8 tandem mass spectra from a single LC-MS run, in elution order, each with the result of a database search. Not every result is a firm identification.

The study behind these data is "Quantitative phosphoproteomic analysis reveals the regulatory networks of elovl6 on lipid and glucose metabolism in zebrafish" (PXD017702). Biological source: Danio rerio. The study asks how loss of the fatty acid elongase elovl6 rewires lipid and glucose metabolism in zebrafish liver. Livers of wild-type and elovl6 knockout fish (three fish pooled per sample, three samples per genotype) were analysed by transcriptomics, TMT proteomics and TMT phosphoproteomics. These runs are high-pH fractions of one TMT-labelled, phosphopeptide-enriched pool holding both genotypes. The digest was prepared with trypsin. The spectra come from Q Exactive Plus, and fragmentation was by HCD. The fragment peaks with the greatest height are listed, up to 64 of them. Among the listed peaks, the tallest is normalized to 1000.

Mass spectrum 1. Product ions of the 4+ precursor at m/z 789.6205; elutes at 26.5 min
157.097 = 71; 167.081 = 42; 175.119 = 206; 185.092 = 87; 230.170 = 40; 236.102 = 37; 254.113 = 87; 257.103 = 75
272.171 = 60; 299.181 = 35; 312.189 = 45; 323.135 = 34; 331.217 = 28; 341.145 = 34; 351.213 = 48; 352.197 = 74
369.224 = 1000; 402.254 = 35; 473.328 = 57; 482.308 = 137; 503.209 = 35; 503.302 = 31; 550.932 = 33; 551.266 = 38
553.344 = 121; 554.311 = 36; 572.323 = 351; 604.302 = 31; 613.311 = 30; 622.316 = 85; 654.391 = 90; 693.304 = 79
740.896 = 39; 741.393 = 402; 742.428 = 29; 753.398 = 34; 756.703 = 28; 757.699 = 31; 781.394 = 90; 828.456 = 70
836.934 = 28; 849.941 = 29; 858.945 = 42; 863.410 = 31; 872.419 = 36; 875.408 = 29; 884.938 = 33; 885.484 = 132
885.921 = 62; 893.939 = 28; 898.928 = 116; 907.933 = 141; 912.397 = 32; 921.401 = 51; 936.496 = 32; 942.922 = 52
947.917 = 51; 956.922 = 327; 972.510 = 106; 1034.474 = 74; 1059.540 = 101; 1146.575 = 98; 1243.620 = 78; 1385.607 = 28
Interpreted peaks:
| m/z | ion |
|---|---|
| 369.22 | y_3 |
| 572.32 | b_4-H3PO4 |
| 956.92 | b_17++ |
| 175.12 | y_1 |
| 907.93 | b_17-H3PO4++ |
| 482.31 | y_4 |
| 885.48 | y_9 |
| 553.34 | y_5 |
| 972.51 | y_10 |
| 1059.54 | y_11 |
| 1146.58 | y_12 |
| 654.39 | y_6 |
| 185.09 | internal PS |
| 622.32 | y_13++ |
| 693.30 | b_10++ |
| 1243.62 | y_13 |
| 1034.47 | b_8-H3PO4 |
| 352.20 | y_3-NH3 |
| 157.10 | internal PS-CO |
| 828.46 | y_8 |
| 272.17 | y_2 |
| 921.40 | b_16++ |
| 947.92 | b_17-H2O++ |
| 351.21 | y_3-H2O |
| 167.08 | internal PS-H2O |
| 230.17 | tag ion |
| 872.42 | b_16-H3PO4++ |
| 503.21 | internal PSSSGS |
| 402.25 | b_2 |
| 912.40 | b_16-H2O++ |
| 503.30 | b_3 |
| 613.31 | y_13-H2O++ |
| 1385.61 | b_10 |
| 331.22 | b_1 |
Matches:
#1 [TMT6plex]-TATS[Phospho]PPTS[Phospho]PRPGSGTGAPSSSGSSTAIPPR (very likely)
#2 [TMT6plex]-TATS[Phospho]PPT[Phospho]SPRPGSGTGAPSSSGSSTAIPPR (long shot)
These differ only in where the modification sits.

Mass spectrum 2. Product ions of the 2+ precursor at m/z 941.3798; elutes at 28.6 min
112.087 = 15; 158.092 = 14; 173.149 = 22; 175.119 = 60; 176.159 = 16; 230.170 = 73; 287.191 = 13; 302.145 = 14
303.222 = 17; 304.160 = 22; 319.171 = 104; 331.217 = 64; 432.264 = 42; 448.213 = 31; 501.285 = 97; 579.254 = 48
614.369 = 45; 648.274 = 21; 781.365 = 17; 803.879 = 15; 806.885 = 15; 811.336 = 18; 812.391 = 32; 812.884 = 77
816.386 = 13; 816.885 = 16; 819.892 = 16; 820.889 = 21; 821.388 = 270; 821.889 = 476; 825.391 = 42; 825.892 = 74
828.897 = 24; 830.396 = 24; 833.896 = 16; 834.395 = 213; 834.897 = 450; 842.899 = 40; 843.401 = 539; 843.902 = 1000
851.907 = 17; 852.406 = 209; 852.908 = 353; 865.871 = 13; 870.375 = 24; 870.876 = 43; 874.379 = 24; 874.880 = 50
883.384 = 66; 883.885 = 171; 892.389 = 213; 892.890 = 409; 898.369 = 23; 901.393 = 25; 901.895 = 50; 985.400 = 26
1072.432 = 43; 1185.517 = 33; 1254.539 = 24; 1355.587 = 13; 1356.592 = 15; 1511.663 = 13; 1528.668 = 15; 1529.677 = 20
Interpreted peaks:
| m/z | ion |
|---|---|
| 892.89 | parent-H3PO4++ isotope |
| 892.39 | parent-H3PO4++ |
| 319.17 | y_3 |
| 501.29 | b_3-H3PO4 |
| 230.17 | tag ion |
| 331.22 | b_1 |
| 175.12 | y_1 |
| 579.25 | y_5 |
| 614.37 | b_4-H3PO4 |
| 1072.43 | y_10-H3PO4 |
| 432.26 | b_2 |
| 1185.52 | y_11-H3PO4 |
| 448.21 | y_4 |
| 985.40 | y_9-H3PO4 |
| 898.37 | y_8-H3PO4 |
| 648.27 | y_6-H3PO4 |
| 811.34 | y_7-H3PO4 |
| 781.37 | b_5-H2O |
| 303.22 | a_1 |
| 112.09 | immonium R-NH3 |
| 302.15 | y_3-NH3 |
| 158.09 | y_1-NH3 |
Matches:
#1 [TMT6plex]-TTS[Phospho]LSSSYS[Phospho]MEGSR (very likely)
#2 [TMT6plex]-TTS[Phospho]LSSS[Phospho]YSMEGSR (long shot)
These differ only in where the modification sits.

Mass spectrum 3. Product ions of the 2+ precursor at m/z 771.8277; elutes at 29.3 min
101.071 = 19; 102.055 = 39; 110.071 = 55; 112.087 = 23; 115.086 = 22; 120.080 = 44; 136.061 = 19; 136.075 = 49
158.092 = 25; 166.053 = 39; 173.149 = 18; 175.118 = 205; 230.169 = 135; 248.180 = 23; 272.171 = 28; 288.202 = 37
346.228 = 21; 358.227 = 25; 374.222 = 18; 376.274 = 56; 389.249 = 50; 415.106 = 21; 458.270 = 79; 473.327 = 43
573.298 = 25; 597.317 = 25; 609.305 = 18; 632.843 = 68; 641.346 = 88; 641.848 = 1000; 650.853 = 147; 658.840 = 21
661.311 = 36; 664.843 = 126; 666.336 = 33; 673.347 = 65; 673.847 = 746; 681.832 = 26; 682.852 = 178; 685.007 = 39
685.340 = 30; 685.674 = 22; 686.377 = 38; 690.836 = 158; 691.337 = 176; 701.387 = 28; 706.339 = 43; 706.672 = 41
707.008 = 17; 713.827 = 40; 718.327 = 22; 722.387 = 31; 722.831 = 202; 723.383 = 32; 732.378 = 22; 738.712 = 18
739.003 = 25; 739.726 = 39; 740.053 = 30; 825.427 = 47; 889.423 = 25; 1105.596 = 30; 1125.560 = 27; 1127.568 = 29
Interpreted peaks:
| m/z | ion |
|---|---|
| 175.12 | y_1 |
| 722.83 | parent-H3PO4++ |
| 230.17 | tag ion |
| 458.27 | y_4-H3PO4 |
| 389.25 | y_3 |
| 686.38 | y_6-H3PO4 |
| 288.20 | y_2 |
| 661.31 | b_5-H3PO4 |
| 158.09 | y_1-NH3 |
| 573.30 | y_5-H3PO4 |
| 889.42 | b_7-H3PO4 |
| 112.09 | immonium R-NH3 |
| 346.23 | a_2 |
| 374.22 | b_2 |
Matches:
#1 [TMT6plex]-GSM[Oxidation]AS[Phospho]LDS[Phospho]TLR (very likely)

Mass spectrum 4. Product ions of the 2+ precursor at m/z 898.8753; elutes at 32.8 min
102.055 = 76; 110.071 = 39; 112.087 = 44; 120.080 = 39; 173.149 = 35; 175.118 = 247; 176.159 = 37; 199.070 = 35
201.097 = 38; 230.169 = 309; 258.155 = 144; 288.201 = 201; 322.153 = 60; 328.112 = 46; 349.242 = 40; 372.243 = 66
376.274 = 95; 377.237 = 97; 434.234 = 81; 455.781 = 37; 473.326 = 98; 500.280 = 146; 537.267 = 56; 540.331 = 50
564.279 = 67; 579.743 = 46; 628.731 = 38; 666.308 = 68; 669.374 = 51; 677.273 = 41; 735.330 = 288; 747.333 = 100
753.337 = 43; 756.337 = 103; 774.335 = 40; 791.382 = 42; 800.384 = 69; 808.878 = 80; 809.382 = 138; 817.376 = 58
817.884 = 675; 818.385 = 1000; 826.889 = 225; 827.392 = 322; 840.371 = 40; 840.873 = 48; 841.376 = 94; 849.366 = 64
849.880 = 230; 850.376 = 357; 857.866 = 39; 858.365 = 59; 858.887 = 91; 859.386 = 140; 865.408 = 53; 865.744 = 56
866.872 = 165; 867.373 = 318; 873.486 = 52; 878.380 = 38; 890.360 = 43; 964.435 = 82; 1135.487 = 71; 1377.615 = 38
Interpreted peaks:
| m/z | ion |
|---|---|
| 850.38 | parent-H3PO4++ isotope |
| 867.37 | parent-CH4SO++ isotope |
| 230.17 | tag ion |
| 735.33 | b_4-H3PO4 |
| 175.12 | y_1 |
| 849.88 | parent-H3PO4++ |
| 866.87 | parent-CH4SO++ |
| 500.28 | y_4-CH4SO |
| 258.16 | y_2-CH4SO |
| 377.24 | b_1 |
| 964.44 | y_8 |
| 102.06 | immonium E |
| 1135.49 | b_8-H3PO4 |
| 666.31 | b_3 |
| 564.28 | y_4 |
| 849.37 | y_7-H2O |
| 322.15 | y_2 |
| 537.27 | b_2 |
| 112.09 | immonium R-NH3 |
| 890.36 | parent-NH3++ |
| 349.24 | a_1 |
| 120.08 | immonium F |
| 1377.62 | b_10-H3PO4 |
Matches:
#1 [TMT6plex]-FC[Carbamidomethyl]ES[Phospho]PTSDLEM[Oxidation]R (very likely)
#2 [TMT6plex]-FC[Carbamidomethyl]ESPTS[Phospho]DLEM[Oxidation]R (long shot)
These differ only in where the modification sits.

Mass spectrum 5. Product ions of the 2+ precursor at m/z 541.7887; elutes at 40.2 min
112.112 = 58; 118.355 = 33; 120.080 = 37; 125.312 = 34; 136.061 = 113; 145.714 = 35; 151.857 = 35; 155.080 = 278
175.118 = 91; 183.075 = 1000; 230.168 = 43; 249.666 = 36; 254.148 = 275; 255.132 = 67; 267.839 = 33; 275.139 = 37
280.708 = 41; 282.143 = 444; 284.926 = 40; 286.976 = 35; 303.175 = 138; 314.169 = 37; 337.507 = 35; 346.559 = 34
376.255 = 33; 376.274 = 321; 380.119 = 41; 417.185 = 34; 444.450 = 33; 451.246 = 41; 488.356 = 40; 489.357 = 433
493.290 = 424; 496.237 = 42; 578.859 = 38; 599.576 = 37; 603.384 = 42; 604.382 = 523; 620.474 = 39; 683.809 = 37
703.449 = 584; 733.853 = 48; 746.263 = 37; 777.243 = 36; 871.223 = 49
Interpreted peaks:
| m/z | ion |
|---|---|
| 183.08 | b_2-H3PO4 |
| 703.45 | y_4 |
| 604.38 | y_3 |
| 282.14 | b_3-H3PO4 |
| 489.36 | y_2 |
| 376.27 | y_1 |
| 230.17 | tag ion |
| 496.24 | b_5-H3PO4 |
| 380.12 | b_3 |
| 314.17 | internal VVD |
Matches:
#1 [Acetyl]-S[Phospho]AVVDLK[TMT6plex] (very likely)

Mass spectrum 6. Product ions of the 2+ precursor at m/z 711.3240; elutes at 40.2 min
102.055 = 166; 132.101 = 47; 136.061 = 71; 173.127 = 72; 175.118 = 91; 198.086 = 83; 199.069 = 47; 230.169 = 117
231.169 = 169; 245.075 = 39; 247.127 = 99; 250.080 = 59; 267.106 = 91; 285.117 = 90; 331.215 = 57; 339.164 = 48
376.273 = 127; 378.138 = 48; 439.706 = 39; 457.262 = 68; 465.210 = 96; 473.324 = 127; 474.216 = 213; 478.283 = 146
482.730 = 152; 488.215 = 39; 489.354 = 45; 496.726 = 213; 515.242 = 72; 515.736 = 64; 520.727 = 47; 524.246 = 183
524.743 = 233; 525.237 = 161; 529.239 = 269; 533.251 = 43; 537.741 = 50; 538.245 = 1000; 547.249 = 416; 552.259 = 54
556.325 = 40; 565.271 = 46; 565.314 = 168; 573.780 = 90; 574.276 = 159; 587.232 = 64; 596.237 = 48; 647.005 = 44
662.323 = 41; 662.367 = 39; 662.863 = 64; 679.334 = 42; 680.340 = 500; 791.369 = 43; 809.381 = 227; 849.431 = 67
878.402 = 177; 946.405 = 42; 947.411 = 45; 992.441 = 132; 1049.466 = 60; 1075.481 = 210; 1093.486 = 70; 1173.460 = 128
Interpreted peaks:
| m/z | ion |
|---|---|
| 680.34 | b_4 |
| 809.38 | b_5 |
| 878.40 | b_6-H3PO4 |
| 231.17 | y_2 |
| 565.31 | b_3 |
| 102.06 | immonium E |
| 478.28 | b_2 |
| 992.44 | b_7-H3PO4 |
| 1173.46 | b_8-H2O |
| 230.17 | tag ion |
| 1093.49 | b_8-H3PO4 |
| 331.22 | b_1 |
| 132.10 | y_1 |
| 791.37 | b_5-H2O |
Matches:
#1 [TMT6plex]-TFSDES[Phospho]NTVI (near certain)

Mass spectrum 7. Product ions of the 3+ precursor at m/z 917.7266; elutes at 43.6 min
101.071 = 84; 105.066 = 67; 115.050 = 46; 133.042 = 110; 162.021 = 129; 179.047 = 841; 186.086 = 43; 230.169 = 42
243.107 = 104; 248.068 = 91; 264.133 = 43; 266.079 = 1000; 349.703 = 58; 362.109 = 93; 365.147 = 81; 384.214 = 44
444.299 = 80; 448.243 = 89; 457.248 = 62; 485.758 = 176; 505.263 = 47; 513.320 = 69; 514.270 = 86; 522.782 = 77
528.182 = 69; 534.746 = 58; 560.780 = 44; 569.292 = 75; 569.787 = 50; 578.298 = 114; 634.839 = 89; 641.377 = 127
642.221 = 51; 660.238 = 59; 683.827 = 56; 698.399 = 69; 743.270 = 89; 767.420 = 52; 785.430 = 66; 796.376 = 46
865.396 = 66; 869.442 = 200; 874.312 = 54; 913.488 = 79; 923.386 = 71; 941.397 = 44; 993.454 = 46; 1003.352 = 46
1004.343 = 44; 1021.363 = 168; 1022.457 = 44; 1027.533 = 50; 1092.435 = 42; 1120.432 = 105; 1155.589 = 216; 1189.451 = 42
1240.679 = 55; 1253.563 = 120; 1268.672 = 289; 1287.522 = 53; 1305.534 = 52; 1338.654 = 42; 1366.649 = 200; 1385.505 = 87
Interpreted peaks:
| m/z | ion |
|---|---|
| 266.08 | y_2 |
| 179.05 | y_1 |
| 1268.67 | b_11-H3PO4 |
| 1155.59 | b_10-H3PO4 |
| 1366.65 | b_11 |
| 641.38 | b_4-H3PO4 |
| 1253.56 | b_10 |
| 133.04 | immonium C(cam) |
| 243.11 | internal QGG |
| 362.11 | internal PPS[Phospho] |
| 248.07 | y_2-H2O |
| 1385.51 | y_12 |
| 101.07 | immonium Q |
| 365.15 | y_3 |
| 444.30 | b_2 |
| 913.49 | b_7-H3PO4 |
| 698.40 | b_5-H3PO4 |
| 513.32 | b_3-H3PO4 |
| 785.43 | b_6-H3PO4 |
| 865.40 | b_6-H2O |
| 660.24 | internal PPS[Phospho]PSN |
| 1287.52 | y_12-H3PO4 |
| 1027.53 | b_9-H3PO4 |
| 993.45 | b_7-H2O |
| 796.38 | b_5 |
| 115.05 | internal GG |
| 186.09 | internal QG |
| 230.17 | tag ion |
| 1338.65 | a_11 |
Matches:
#1 [TMT6plex]-TLS[Phospho]QGSQGGQLPPS[Phospho]PSNTMEVSC[Carbamidomethyl] (likely)
#2 [TMT6plex]-TLS[Phospho]QGSQGGQLPPSPS[Phospho]NTMEVSC[Carbamidomethyl] (long shot)
#3 [TMT6plex]-TLS[Phospho]QGSQGGQLPPSPSNT[Phospho]MEVSC[Carbamidomethyl] (long shot)
These differ only in where the modification sits.

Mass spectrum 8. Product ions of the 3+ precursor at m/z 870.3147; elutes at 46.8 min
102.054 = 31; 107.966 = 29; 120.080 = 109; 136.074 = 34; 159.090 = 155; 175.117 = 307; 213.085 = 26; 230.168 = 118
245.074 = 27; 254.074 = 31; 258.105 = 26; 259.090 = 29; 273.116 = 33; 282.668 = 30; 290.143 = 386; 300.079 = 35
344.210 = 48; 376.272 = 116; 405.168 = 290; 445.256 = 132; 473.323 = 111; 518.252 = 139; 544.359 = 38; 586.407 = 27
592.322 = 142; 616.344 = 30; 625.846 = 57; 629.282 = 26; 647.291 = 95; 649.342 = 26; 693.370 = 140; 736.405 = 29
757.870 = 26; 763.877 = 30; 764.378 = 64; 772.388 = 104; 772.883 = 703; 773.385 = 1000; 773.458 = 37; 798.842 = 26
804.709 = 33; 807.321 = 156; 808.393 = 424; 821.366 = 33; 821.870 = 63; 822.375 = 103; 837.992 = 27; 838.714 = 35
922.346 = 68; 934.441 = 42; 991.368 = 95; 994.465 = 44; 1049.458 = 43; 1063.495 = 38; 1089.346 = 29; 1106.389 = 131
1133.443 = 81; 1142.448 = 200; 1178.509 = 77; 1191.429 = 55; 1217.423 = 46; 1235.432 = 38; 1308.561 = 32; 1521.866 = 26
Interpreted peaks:
| m/z | ion |
|---|---|
| 808.39 | b_5 |
| 290.14 | y_2 |
| 175.12 | y_1 |
| 405.17 | y_3 |
| 807.32 | y_6 |
| 159.09 | immonium W |
| 592.32 | b_3 |
| 693.37 | b_4 |
| 518.25 | y_4 |
| 445.26 | b_2 |
| 1106.39 | y_9-H3PO4 |
| 230.17 | tag ion |
| 120.08 | immonium F |
| 647.29 | y_5 |
| 991.37 | y_8-H3PO4 |
| 1178.51 | b_8-H3PO4 |
| 922.35 | y_7 |
| 344.21 | b_1 |
| 994.47 | b_6 |
| 1063.50 | b_7-H3PO4 |
| 1235.43 | y_10-H3PO4 |
| 273.12 | y_2-NH3 |
| 102.05 | immonium E |
| 1089.35 | y_8 |
| 245.07 | internal DE |
| 629.28 | y_5-H2O |
Matches:
#1 [TMT6plex]-NTFTDWS[Phospho]DEDS[Phospho]DC[Carbamidomethyl]EIDDR (near certain)